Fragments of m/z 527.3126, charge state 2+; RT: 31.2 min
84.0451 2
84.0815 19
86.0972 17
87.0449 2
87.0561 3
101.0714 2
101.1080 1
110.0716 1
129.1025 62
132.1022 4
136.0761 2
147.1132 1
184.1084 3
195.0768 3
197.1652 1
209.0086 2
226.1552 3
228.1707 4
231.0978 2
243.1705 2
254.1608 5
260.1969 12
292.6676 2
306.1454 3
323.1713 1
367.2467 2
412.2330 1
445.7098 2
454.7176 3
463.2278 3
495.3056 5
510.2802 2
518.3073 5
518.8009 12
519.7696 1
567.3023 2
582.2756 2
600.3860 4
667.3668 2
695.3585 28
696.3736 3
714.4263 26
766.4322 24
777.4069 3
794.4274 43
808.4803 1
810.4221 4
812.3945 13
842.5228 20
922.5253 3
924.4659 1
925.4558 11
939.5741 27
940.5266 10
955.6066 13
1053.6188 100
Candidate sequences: {"RPQQGQVKL": "very strong"}
Modifications: none
Chemical formula: C45H80N16O13
Mass error: +1.5 ppm
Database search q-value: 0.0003
Protein: Nucleosome-remodeling factor subunit BPTF (BPTF, Q12830)
Location: 2265-2273
Species: Homo sapiens
Observed mass: 1052.611 Da
Stretches of unproven order: R1-P2
Interpreted peaks: 1053.6188 = prec, 794.4274 = b7, 695.3585 = b6, 766.4322 = a7, 84.0815 = immonium K-NH3, 86.0972 = immonium L/I, 260.1969 = y2, 518.8009 = prec-NH3^2+, 518.3073 = prec-H2O^2+, 254.1608 = b2, 132.1022 = y1, 922.5253 = b8, 777.4069 = b7-NH3, 667.3668 = a6, 243.1705 = y2-NH3, 510.2802 = b4, 84.0451 = immonium Q-NH3, 567.3023 = b5, 101.0714 = immonium Q, 101.1080 = immonium K

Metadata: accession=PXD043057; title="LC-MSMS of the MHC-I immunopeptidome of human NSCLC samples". The sample was prepared from Homo sapiens. Conditions of this sample: material: lung tumor tissue; clinical group: non-small cell lung carcinoma; extract: MHC class I immunoprecipitation (W6/32), eluted peptides. The peptides were measured without protease digestion. Mass spectrometer: orbitrap.